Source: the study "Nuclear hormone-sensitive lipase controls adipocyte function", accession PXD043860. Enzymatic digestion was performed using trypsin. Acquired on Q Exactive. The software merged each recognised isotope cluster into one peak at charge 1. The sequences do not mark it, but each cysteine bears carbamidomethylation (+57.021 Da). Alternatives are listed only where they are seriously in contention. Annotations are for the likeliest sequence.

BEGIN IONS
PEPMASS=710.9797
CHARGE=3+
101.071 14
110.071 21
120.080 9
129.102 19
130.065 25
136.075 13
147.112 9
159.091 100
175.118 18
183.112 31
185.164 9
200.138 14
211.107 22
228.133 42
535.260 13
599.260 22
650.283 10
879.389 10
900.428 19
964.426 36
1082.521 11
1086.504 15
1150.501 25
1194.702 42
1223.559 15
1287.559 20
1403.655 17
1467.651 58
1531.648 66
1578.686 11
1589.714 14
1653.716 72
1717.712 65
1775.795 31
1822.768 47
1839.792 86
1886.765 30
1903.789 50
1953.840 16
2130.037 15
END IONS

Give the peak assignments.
{"159.091": "Imm-W", "1839.792": "y14-CH4SO", "1653.716": "y13-CH4SO", "1531.648": "y11", "1717.712": "y13", "1467.651": "y11-CH4SO", "1903.789": "y14", "228.133": "b2", "964.426": "y7", "1886.765": "y14-NH3", "1150.501": "y8", "211.107": "b2-NH3", "599.260": "y4", "110.071": "Imm-H", "1287.559": "y9", "900.428": "y7-CH4SO", "175.118": "y1", "1953.840": "y15-CH4SO", "1086.504": "y8-CH4SO", "1223.559": "y9-CH4SO", "200.138": "a2", "535.260": "y4-CH4SO", "136.075": "Imm-Y", "650.283": "y5-CH4SO"}

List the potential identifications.
LNWGEPM(ox)HWHLDM(ox)YNR [high]

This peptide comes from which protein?
NADH dehydrogenase [ubiquinone] 1 beta subcomplex subunit 8, mitochondrial (NDUFB8, O95169), residues 99 to 114.

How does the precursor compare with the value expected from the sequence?
Theoretical m/z 710.9806; mass error -1.3 ppm.

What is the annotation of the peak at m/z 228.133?
Identity of m/z 228.133: b2 - the first 2 residues (LN), charge 1+.